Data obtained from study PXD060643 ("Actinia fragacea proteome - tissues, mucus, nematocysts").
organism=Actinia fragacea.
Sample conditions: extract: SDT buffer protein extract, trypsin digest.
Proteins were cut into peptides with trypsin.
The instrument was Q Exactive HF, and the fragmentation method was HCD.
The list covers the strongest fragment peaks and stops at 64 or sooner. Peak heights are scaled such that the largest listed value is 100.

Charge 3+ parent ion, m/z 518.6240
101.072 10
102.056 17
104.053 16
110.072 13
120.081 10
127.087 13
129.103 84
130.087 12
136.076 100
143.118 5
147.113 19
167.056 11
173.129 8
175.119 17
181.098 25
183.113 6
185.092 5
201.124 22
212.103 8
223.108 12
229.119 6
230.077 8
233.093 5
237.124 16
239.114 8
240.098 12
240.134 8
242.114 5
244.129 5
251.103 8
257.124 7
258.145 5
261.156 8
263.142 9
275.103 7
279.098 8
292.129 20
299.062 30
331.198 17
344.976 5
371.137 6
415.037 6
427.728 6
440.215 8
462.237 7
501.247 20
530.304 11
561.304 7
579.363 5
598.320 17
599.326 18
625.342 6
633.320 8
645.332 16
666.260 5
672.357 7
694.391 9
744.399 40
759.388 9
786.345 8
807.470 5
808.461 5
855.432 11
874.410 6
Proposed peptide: DLKPSGPILDKENK
ID confidence: 0.90
Next best: -
Modifications: none; Chemical formula: C68H116N18O23; Error: +2.6 ppm; Cleavages seen: 7 of 13; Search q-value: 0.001; From protein: Uncharacterized protein LOC116294664 isoform X1 (LOC116294664, A0A6P8HZX9); Measured neutral mass: 1552.850 Da
Fragment annotation:
101.072 10 n/a
102.056 17 immonium E
104.053 16 n/a
110.072 13 n/a
120.081 10 n/a
127.087 13 n/a
129.103 84 y1-H2O
130.087 12 y1-NH3
136.076 100 n/a
143.118 5 n/a
147.113 19 y1
167.056 11 n/a
173.129 8 n/a
175.119 17 n/a
181.098 25 n/a
183.113 6 n/a
185.092 5 n/a
201.124 22 a2
212.103 8 n/a
223.108 12 n/a
229.119 6 b2
230.077 8 n/a
233.093 5 n/a
237.124 16 n/a
239.114 8 n/a
240.098 12 n/a
240.134 8 n/a
242.114 5 n/a
244.129 5 y2-NH3
251.103 8 n/a
257.124 7 n/a
258.145 5 n/a
261.156 8 y2
263.142 9 n/a
275.103 7 n/a
279.098 8 n/a
292.129 20 n/a
299.062 30 n/a
331.198 17 n/a
344.976 5 n/a
371.137 6 n/a
415.037 6 n/a
427.728 6 n/a
440.215 8 n/a
462.237 7 n/a
501.247 20 n/a
530.304 11 n/a
561.304 7 n/a
579.363 5 n/a
598.320 17 b6
599.326 18 y11 2+
625.342 6 n/a
633.320 8 y5
645.332 16 n/a
666.260 5 n/a
672.357 7 n/a
694.391 9 n/a
744.399 40 n/a
759.388 9 n/a
786.345 8 n/a
807.470 5 n/a
808.461 5 b8
855.432 11 n/a
874.410 6 n/a